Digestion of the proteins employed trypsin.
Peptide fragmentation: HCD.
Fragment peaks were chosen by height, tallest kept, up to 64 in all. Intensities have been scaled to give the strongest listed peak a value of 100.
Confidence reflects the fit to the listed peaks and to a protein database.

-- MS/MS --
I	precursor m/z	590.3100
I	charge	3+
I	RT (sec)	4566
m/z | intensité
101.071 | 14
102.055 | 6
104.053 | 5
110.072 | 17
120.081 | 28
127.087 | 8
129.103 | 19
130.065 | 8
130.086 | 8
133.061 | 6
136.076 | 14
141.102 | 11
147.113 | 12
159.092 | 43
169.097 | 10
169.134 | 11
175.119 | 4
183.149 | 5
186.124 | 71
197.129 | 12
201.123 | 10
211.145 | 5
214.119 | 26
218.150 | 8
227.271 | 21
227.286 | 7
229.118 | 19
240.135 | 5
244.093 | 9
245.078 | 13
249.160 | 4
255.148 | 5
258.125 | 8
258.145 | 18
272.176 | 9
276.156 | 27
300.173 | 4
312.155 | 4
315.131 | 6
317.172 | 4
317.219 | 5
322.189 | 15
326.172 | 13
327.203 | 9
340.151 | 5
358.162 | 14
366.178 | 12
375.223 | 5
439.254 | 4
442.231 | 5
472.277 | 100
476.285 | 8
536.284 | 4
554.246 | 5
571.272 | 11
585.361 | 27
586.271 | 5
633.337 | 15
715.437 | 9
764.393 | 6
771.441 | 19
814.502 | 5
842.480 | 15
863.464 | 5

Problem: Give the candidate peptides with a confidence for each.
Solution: NVLDELDQAWLPVEK (prob. 99%)

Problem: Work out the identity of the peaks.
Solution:
m/z 101.071: imm Q
m/z 102.055: imm E
m/z 129.103: y1-H2O
m/z 130.086: y1-NH3
m/z 147.113: y1
m/z 159.092: imm W
m/z 169.134: int(PV-CO)
m/z 183.149: int(LP-CO)
m/z 186.124: a2
m/z 197.129: int(PV)
m/z 201.123: int(LD-CO)
m/z 211.145: int(LP)
m/z 214.119: b2
m/z 229.118: int(LD)
m/z 244.093: int(DQ)
m/z 245.078: int(DE)
m/z 258.125: int(AW)
m/z 258.145: y2-H2O
m/z 272.176: int(WL-CO)
m/z 276.156: y2
m/z 300.173: int(WL)
m/z 315.131: int(DQA)
m/z 326.172: int(PVE)
m/z 327.203: b3
m/z 340.151: int(LDE-H2O)
m/z 358.162: int(LDE)
m/z 375.223: y3
m/z 439.254: int(LPVE)
m/z 442.231: b4
m/z 472.277: y4
m/z 554.246: b5-NH3
m/z 571.272: b5
m/z 585.361: y5
m/z 771.441: y6
m/z 842.480: y7

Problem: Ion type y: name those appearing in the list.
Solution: y1, y2, y3, y4, y5, y6 and y7.

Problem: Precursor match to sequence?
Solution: Expected m/z 590.3087; deviation +2.2 ppm.